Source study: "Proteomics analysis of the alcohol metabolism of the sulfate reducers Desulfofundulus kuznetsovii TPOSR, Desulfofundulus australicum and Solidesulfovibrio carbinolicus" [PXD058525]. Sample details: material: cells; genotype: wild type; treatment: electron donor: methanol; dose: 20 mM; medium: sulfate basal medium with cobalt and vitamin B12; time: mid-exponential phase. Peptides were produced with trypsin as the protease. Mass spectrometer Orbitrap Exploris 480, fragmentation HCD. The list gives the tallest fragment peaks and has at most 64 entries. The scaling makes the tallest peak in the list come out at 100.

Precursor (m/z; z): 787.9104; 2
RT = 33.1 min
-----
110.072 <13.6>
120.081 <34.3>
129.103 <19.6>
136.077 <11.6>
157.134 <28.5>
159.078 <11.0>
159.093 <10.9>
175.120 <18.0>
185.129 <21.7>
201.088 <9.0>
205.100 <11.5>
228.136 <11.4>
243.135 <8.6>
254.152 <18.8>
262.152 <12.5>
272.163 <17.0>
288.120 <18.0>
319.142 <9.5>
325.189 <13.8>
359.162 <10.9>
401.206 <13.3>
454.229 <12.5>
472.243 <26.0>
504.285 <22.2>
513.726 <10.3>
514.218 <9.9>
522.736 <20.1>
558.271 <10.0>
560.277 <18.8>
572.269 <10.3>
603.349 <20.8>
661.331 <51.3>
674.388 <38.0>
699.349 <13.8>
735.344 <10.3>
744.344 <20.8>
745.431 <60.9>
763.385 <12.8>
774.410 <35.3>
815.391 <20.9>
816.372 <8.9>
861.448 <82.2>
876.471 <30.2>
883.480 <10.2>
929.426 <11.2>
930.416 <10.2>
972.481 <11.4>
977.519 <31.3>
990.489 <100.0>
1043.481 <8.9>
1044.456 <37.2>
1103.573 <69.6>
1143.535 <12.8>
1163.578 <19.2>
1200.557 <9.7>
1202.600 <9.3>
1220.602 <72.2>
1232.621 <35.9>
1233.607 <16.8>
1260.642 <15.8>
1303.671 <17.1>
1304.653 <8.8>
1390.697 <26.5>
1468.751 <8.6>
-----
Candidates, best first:
* ALSAELESLTNEAAR (confident)
Formula: C65H111N19O26
Calculated monoisotopic mass: 1573.7948 Da
Explained intensity: 46%
Backbone bonds with an ion: 10 of 14
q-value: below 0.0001
Protein match: Chemotaxis protein (C3Y92_11460, A0A4P6HKU2)
Neutral mass: 1573.806 Da
Ion assignments:
990.489,y_9
861.448,y_8
1103.573,y_10
661.331,y_6
1232.621,y_11
774.410,y_7
157.134,a_2
1390.697,y_13
472.243,b_5
185.129,b_2
560.277,y_5
254.152,b_3-H2O
288.120,internal SAE
175.120,y_1
1303.671,y_12
272.163,b_3
325.189,b_4-H2O
401.206,internal LSAE
454.229,b_5-H2O
972.481,y_9-H2O
201.088,internal AE
243.135,internal EL
Looks chimeric with: TGRNEWANNVGGETMAAVIESR, charge 3, m/z 788.05; its peaks: b_2 159.078, y_2 262.152, b_5 558.271, y_5 603.349, y_6 674.388, b_6 744.344, y_8 876.471, b_8 929.426, y_9 977.519, y_11 1163.578, y_12 1220.602